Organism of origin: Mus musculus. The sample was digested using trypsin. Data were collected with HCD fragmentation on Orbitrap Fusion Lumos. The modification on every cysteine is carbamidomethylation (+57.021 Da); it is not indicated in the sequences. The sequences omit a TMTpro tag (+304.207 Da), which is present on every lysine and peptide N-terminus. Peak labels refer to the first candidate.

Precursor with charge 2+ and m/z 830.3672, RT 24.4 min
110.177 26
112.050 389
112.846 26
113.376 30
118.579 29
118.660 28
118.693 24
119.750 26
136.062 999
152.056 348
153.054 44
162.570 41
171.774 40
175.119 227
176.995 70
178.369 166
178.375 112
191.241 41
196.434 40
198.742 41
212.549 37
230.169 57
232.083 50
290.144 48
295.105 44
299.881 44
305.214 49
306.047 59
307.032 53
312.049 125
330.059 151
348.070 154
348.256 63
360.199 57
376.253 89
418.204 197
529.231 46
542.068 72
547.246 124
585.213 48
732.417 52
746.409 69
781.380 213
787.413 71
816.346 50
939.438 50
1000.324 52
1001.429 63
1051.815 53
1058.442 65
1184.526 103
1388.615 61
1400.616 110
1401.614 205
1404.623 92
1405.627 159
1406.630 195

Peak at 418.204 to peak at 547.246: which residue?
Delta = 129.042; match: glutamate (E) (residue mass 129.043).

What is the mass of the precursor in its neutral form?
1658.720 Da, obtained as 2 × (m/z − 1.00728).

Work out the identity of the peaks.
175.119 (y1), 290.144 (y2), 418.204 (y4), 547.246 (y5), 376.253 (b1), 746.409 (b5), 529.231 (y5-H2O), 816.346 (y8-H3PO4), 1001.429 (y10-H3PO4), 1058.442 (y11-H3PO4), 348.256 (a1), 781.380 (prec-H3PO4^2), 305.214 (intact tag)

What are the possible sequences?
{"AQGGQAS(ph)EEGADR": "99%"}

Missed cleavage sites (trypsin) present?
No site was missed.

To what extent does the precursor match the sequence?
A theoretical m/z of 830.3684 puts the error at -1.4 ppm.